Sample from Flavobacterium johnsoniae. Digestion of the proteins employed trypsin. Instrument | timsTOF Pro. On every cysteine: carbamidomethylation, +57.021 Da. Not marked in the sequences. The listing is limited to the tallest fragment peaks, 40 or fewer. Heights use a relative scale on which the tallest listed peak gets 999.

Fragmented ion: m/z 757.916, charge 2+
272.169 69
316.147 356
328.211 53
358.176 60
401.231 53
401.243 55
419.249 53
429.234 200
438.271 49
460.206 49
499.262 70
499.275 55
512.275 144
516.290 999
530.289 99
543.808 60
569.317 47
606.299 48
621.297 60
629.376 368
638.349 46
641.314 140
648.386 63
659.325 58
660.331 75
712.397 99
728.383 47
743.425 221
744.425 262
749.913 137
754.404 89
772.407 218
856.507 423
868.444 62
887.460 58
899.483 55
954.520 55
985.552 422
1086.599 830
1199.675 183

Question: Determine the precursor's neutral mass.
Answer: First m/z − 1.00728, then × 2: 1513.817 Da.

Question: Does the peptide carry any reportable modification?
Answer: No, none to report.

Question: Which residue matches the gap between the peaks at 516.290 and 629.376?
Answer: Delta = 113.086; match: leucine or isoleucine (L/I) (residue mass 113.084).

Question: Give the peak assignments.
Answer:
y(2) 272.17
b(3) 316.15
y(3)-H2O 401.23
b(4) 429.23
int(LNIP) 438.27
y(4)-NH3 499.26
b(5)-H2O 512.28
y(4) 516.29
b(5) 530.29
y(9)^2+ 543.81
y(5) 629.38
b(6)-H2O 641.31
b(6) 659.33
y(6) 743.43
b(7)-H2O 754.40
b(7) 772.41
y(7) 856.51
b(8)-H2O 868.44
y(8) 985.55
y(9) 1086.60
y(10) 1199.68

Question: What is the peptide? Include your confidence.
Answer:
1. SDLLTELNIPFPR [high]

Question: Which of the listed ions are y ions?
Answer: y2, y4, y5, y6, y7, y8, y9 and y10.

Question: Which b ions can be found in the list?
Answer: b3, b4, b5, b6 and b7.